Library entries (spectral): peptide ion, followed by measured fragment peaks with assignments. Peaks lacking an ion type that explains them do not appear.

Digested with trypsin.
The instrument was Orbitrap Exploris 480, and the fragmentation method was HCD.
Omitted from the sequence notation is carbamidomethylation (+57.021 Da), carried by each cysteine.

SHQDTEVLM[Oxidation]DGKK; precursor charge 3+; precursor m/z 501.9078
102.054  222 (Imm-E);
104.052  68 (Imm-M);
110.071  66 (Imm-H);
129.102  1000 (y1-H2O+);
130.086  67 (y1-NH3+);
147.113  163 (y1+);
225.098  176 (b2+);
275.209  268 (y2+);
332.228  77 (y3+);
403.722  83 (y7++);
551.216  65 (b5-H2O+);
569.233  102 (b5+);
594.292  227 (y5+);
643.381  111 (y6-CH4SO+);
698.268  280 (b6+);
707.376  201 (y6+);
797.346  150 (b7+);
806.438  93 (y7+)
Conf.: confident